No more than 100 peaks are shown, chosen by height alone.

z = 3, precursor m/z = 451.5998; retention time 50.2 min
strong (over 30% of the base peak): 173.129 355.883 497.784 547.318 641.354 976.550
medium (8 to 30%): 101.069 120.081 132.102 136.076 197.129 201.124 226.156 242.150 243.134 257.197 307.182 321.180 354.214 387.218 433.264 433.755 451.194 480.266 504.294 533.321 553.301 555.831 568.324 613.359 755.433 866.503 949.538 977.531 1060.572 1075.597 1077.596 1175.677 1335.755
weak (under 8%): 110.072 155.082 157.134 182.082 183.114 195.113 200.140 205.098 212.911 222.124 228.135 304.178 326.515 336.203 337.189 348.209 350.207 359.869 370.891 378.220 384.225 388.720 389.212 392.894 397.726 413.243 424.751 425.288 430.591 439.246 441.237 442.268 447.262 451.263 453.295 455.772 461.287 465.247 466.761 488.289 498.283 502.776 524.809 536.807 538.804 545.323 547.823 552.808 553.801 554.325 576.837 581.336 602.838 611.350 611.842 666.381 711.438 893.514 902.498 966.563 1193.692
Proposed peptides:
1. SLFRHPKQVQL, probability 99%
Modified residues: none; Calculated mass: 1351.7725 Da; Error: +3.8 ppm; Share of listed intensity explained: 54%; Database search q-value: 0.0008; Source protein: tRNA-uridine aminocarboxypropyltransferase 2 (DTWD2, Q8NBA8); Protein's organism: Homo sapiens; Neutral mass: 1351.778 Da
Peak assignments: 132.102 [y1+ +L], 576.837 [y9++], 201.124 [b2+ +SL], 504.294 [b4+ +FR], 641.354 [b5+ +H], 321.180 [b5++], 866.503 [b7+ +PK], 433.755 [b7++], 497.784 [b8++ +Q], 547.318 [b9++ +V], 611.350 [b10++ +Q], 242.150 [y2-H2O+], 243.134 [y2-NH3+], 348.209 [y6-NH3++], 568.324 [y9-NH3++], 183.114 [b2-H2O+], 424.751 [b7-H2O++], 976.550 [b8-H2O+], 977.531 [b8-NH3+], 538.804 [b9-NH3++], 602.838 [b10-NH3++], 173.129 [a2+], 613.359 [a5+], 200.140 [int. QV-CO], 226.156 [int. PK], 228.135 [int. QV], 304.178 [int. FR], 354.214 [int. PKQ], 441.237 [int. FRH], 554.325 [int. LFRH], 110.072 [H immonium], 120.081 [F immonium], 498.283 [b8++ iso1], 547.823 [b9++ iso1]

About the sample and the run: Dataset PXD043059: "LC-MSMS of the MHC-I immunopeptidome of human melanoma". In terms of species, the sample is from Homo sapiens. Sample conditions: extract: MHC class I immunoprecipitated peptides. These peptides were analyzed without prior protease digestion. Spectrometer: orbitrap.